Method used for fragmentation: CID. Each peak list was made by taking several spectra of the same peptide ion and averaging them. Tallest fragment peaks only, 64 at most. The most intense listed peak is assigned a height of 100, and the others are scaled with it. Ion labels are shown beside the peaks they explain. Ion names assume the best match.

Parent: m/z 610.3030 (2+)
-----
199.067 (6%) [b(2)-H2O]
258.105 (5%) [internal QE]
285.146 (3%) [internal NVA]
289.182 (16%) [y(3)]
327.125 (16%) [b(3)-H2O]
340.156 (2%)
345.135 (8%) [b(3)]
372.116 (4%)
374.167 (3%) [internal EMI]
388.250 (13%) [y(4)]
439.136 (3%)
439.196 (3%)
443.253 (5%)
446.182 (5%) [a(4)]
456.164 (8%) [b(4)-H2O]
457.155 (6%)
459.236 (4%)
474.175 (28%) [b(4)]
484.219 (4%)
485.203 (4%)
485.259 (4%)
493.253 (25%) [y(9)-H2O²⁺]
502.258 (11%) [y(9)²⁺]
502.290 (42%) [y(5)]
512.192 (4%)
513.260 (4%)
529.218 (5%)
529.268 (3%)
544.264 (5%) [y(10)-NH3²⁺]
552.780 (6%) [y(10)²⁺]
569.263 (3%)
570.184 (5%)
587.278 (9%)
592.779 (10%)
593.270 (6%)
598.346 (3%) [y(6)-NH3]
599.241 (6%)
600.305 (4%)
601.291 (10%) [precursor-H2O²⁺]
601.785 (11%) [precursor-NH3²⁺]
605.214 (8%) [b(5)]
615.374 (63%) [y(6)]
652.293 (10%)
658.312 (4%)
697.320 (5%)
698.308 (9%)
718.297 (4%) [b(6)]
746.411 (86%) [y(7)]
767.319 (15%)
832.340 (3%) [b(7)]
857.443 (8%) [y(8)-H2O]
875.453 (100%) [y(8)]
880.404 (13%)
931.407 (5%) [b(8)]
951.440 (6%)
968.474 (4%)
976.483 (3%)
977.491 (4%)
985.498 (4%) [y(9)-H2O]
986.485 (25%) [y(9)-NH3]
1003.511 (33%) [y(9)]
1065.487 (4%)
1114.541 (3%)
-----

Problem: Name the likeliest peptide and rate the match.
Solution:
* DTQEMINVAAK: 0.99

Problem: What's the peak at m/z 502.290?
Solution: Ion y(5) is the peak at m/z 502.290: the last 5 residues (NVAAK), charge 1+.

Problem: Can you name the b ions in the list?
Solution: b3, b4, b5, b6, b7 and b8.

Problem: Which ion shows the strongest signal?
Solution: m/z 875.453 is identified as y(8), representing the last 8 residues (EMINVAAK), charge 1+.